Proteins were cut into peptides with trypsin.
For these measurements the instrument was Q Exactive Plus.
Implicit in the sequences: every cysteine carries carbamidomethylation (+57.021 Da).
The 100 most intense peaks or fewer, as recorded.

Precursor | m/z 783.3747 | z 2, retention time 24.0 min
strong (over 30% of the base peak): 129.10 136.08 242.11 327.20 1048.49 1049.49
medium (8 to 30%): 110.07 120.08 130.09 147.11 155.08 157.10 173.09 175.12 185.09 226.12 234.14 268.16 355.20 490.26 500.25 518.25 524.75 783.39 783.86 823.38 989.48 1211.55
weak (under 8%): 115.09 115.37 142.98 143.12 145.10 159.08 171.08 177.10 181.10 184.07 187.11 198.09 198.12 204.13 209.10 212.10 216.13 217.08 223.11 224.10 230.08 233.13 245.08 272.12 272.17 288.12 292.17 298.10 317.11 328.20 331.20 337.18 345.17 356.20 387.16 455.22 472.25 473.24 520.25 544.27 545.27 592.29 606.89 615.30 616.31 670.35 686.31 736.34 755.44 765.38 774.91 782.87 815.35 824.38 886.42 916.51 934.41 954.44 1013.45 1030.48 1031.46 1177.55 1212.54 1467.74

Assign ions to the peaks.
147.11 → y1 +K
234.14 → y2 +S
592.29 → y6
736.34 → y8 +GS
823.38 → y9 +S
1048.49 → y11 +PQ
524.75 → y11^2+
1211.55 → y12 +Y
185.09 → b2 +SP
242.11 → b3 +G
355.20 → b4 +L
518.25 → b5 +Y
129.10 → y1-H2O
130.09 → y1-NH3
216.13 → y2-H2O
345.17 → y3-H2O
934.41 → y10-NH3
1030.48 → y11-H2O
1031.46 → y11-NH3
224.10 → b3-H2O
337.18 → b4-H2O
500.25 → b5-H2O
157.10 → a2
327.20 → a4
490.26 → a5
155.08 → internal-PG
159.08 → internal-SA
198.12 → internal-PQ-CO
217.08 → internal-ES
226.12 → internal-PQ
268.16 → internal-PGL
272.12 → internal-AAE
288.12 → internal-AES
136.08 → Y immonium
328.20 → a4 isotope
356.20 → b4 isotope
824.38 → y9 isotope
1049.49 → y11 isotope

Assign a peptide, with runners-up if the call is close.
SPGLYPQSGSSAAESK
Confidence: firm, 99%
Alternatives: none in contention

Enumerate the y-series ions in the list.
y1, y2, y6, y8, y9, y11 and y12.

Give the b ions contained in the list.
b2, b3, b4 and b5.